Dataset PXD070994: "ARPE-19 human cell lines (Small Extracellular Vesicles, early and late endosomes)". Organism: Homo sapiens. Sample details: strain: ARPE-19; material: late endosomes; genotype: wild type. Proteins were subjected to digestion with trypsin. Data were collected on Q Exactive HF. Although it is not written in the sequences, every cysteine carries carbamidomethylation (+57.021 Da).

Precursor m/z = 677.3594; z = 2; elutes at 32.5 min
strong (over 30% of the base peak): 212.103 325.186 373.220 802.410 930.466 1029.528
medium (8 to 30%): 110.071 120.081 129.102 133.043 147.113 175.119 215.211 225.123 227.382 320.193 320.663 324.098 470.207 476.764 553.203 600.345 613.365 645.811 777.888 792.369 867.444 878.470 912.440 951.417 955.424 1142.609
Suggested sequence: NPLVQSDNIPTR
Reliability: 0.99
Monoisotopic mass: 1352.7048 Da; Mass error: -0.4 ppm; Matched intensity: 57%; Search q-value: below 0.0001; Organism: Homo sapiens; Neutral mass: 1352.704 Da
Annotated peaks: 175.119 = y1, 373.220 = y3, 600.345 = y5, 802.410 = y7, 930.466 = y8, 1029.528 = y9, 1142.609 = y10, 212.103 = b2, 325.186 = b3, 912.440 = y8-H2O